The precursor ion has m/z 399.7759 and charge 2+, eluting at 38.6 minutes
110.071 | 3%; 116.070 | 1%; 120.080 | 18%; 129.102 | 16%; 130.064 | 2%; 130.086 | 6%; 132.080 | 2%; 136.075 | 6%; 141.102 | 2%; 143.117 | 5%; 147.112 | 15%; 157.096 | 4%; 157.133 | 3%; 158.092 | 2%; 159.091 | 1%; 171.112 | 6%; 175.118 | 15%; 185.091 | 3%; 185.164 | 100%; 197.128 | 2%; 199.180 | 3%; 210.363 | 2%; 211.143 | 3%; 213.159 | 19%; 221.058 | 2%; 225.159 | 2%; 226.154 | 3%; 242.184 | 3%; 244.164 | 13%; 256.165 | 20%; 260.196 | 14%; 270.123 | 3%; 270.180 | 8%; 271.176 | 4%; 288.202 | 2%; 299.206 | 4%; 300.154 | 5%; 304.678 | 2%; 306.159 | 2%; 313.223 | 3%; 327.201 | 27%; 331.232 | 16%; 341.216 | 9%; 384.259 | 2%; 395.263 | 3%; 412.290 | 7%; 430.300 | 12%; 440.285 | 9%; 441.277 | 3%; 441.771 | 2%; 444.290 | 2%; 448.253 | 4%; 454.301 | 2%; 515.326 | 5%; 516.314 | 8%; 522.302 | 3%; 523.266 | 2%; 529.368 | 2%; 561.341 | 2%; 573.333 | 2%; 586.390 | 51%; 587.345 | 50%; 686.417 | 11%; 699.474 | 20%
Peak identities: 129.10 [y1-18], 130.09 [y1-17], 143.12 [internal-LG-28], 147.11 [y1], 157.10 [internal-GV], 171.11 [internal-LG], 185.16 [a2], 213.16 [b2], 242.18 [a3], 256.17 [internal-GVV], 260.20 [y2], 270.18 [b3], 313.22 [y3-18], 327.20 [internal-GVVA], 331.23 [y3], 412.29 [y4-18], 430.30 [y4], 529.37 [y5], 586.39 [y6], 699.47 [y7]
Peptide call: VLGVVALK (very strong)
Calculated mass: 797.5375 Da; Matched intensity: 61%; Backbone bonds with an ion: 7 of 7; Neutral mass: 797.537 Da

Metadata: Protease: trypsin. The experiment used Q Exactive HF as its mass spectrometer.